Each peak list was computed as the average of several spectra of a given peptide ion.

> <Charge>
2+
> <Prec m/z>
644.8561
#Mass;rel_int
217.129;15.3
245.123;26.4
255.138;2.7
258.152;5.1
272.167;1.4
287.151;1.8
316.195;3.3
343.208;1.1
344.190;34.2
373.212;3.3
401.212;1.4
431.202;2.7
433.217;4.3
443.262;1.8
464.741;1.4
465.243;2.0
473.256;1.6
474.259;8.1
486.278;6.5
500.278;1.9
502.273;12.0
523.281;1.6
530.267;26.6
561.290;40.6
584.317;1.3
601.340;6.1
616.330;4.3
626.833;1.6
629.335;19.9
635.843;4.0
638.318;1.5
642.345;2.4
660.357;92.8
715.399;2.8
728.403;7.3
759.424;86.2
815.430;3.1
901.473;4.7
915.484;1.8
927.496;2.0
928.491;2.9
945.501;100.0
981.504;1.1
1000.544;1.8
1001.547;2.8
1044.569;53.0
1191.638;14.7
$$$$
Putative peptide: PFVWVVSTTPR
Probability: 0.99
Calculated mass: 1287.6976 Da
Explained intensity: 92%
Peak labels:
y2: 272.167
y3: 373.212
y4: 474.259
y5: 561.290
y6: 660.357
y7: 759.424
y8: 945.501
y8^2: 473.256
y9: 1044.569
y10: 1191.638
b2: 245.123
b3: 344.190
b4: 530.267
b5: 629.335
b6: 728.403
b7: 815.430
y2-17: 255.138
y6-18: 642.345
y8-18: 927.496
y8-17^2: 464.741
a2: 217.129
a3: 316.195
a4: 502.273
a5: 601.340
prec-18^2: 635.843
int(FVW): 433.217

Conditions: The sample is from Zea mays. MS/MS fragmentation: CID.